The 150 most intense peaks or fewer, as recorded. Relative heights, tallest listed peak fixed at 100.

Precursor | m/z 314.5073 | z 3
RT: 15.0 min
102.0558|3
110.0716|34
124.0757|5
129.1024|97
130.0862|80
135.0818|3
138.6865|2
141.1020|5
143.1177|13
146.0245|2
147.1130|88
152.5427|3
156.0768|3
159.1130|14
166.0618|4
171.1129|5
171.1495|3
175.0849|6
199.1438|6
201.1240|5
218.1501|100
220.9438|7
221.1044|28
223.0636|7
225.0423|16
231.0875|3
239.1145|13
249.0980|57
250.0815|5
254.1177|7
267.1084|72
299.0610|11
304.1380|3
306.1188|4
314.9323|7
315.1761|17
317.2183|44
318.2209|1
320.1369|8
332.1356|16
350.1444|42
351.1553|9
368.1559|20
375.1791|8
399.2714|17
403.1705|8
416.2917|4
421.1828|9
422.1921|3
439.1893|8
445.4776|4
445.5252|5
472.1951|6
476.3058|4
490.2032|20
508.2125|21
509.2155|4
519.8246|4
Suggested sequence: EHTASVVAK
Assignment confidence: 0.99
Mods: none; Elemental formula: C40H68N12O14; Precursor error: +2.4 ppm; Intensity explained: 74%; Observed mass: 940.500 Da
Fragment assignments: y(1) 147.11, y(2) 218.15, y(3) 317.22, y(3)²⁺ 159.11, y(4) 416.29, b(2) 267.11, b(3) 368.16, b(4) 439.19, y(1)-H2O 129.10, y(1)-NH3 130.09, y(2)-NH3 201.12, b(2)-H2O 249.10, b(3)-H2O 350.14, b(4)-H2O 421.18, b(5)-H2O 508.21, a(1) 102.06, a(2) 239.11, VA-CO internal 143.12, VA internal 171.11, VV-CO internal 171.15, VV internal 199.14, H immonium 110.07, y(3) isotope 318.22, b(5)-H2O isotope 509.22

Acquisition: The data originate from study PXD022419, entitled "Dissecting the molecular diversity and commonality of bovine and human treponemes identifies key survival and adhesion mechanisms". Sample conditions: material: cell pellet. Enzymatic digestion was performed using trypsin. The instrument used was Q Exactive.